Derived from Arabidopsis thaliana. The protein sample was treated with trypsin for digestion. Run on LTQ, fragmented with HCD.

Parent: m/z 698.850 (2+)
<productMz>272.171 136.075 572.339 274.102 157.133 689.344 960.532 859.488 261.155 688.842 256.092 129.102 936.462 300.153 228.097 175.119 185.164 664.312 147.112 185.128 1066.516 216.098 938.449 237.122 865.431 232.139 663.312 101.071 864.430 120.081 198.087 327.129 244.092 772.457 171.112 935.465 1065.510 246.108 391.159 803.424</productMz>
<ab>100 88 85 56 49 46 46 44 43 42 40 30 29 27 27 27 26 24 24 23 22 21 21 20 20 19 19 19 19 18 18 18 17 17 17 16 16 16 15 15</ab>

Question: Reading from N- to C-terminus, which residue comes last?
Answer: K (lysine).

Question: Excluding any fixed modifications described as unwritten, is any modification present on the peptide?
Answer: No reportable modification.

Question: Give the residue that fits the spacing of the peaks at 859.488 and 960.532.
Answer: It works out to 101.044, which fits threonine (T) (residue mass 101.048).

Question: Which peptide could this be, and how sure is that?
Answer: DGTYTSSLPTINK (99%)

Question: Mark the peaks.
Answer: [(129.10, "y1-H2O"), (136.08, "immonium Y"), (147.11, "y1"), (246.11, "a3"), (256.09, "b3-H2O"), (261.16, "y2"), (274.10, "b3"), (572.34, "y5"), (772.46, "y7"), (859.49, "y8"), (960.53, "y9")]

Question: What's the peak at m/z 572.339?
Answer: Ion: y5. m/z: 572.339. Corresponds to the last 5 residues (PTINK), charge 1+.

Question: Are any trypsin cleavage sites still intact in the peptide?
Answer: No missed sites.

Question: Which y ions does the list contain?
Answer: y1, y2, y5, y7, y8 and y9.